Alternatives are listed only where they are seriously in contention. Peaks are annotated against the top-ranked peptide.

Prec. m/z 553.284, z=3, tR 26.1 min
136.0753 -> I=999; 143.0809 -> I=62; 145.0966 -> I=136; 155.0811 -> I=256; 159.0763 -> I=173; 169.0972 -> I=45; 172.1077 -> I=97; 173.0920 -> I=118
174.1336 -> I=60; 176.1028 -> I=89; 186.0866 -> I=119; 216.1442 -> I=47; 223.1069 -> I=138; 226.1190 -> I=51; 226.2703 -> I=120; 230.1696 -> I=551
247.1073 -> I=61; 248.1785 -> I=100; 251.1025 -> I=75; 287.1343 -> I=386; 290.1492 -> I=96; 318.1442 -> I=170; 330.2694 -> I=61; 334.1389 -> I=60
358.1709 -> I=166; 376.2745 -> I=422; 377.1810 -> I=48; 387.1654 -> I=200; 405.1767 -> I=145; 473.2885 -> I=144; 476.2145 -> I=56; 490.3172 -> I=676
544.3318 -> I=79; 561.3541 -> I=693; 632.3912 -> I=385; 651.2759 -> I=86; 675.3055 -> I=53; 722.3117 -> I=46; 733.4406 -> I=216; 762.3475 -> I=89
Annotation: y1+ +K[TMT6plex] at 376.27; y2+ +N at 490.32; y3+ +A at 561.35; y4+ +A at 632.39; y5+ +T at 733.44; b2+ +TG at 159.08; b3+ +Q at 287.13; b4+ +A at 358.17; b7+ +PGY at 675.31; y2-NH3+ at 473.29; y3-NH3+ at 544.33; int(AA) at 143.08; int(TA-CO) at 145.10; int(PG) at 155.08; int(AP) at 169.10; int(TA) at 173.09; int(GQ) at 186.09; int(YS-CO) at 223.11; int(APG) at 226.12; int(YS) at 251.10; int(PGY) at 318.14; int(PGYS) at 405.18; imm Y at 136.08; intact tag at 230.17
What it could be:
- TGQAPGYSYTAANK[TMT6plex]: 99%
Modifications: a TMT 6/10/11-plex tag on K14
Molecular formula: C70[13C]4H113N18[15N]O24
Matched intensity: 83%
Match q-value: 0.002
Taxon: Homo sapiens
Order not shown by the fragments: T1-G2, P5-Y7, S8-Y9

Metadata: The specimen is from Homo sapiens. Sample conditions: strain: SaOS-2; material: osteosarcoma cells; tmt mix: MST4 overexpression and empty vector control, three replicates each. The proteins had been digested by trypsin. Fragmentation by HCD; spectra measured on Orbitrap Fusion.